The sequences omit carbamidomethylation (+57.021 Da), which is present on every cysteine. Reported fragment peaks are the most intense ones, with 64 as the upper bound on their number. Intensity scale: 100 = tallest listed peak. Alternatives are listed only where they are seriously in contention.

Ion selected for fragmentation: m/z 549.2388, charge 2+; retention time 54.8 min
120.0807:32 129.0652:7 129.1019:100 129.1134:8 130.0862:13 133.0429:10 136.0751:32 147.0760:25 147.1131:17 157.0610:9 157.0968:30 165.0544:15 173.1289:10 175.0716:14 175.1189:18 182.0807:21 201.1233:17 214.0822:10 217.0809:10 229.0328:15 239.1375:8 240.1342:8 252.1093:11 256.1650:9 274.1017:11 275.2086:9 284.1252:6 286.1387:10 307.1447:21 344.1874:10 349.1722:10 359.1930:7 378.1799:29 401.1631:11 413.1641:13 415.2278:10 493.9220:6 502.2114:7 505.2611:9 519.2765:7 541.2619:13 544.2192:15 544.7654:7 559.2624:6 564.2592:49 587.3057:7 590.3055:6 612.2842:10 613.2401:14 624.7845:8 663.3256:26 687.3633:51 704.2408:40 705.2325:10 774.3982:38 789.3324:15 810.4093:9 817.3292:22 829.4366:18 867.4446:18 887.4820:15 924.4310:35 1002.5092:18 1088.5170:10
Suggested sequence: HNYECLVY
Conf.: 70%
Neutral mass: 1096.463 Da
What each peak is: 704.24 (b5) | 136.08 (imm(Y)) | 817.33 (b6) | 182.08 (y1) | 544.22 (b4) | 789.33 (a6) | 252.11 (b2) | 133.04 (imm(C(cam)))

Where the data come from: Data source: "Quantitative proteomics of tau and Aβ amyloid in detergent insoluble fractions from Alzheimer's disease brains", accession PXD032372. Taxon: Homo sapiens. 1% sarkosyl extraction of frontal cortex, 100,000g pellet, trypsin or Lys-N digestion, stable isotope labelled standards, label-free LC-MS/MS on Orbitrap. Experimental condition: material: frontal cortex; clinical group: Alzheimer's disease. Digested with trypsin. Fragmentation: HCD; instrument: Orbitrap Eclipse.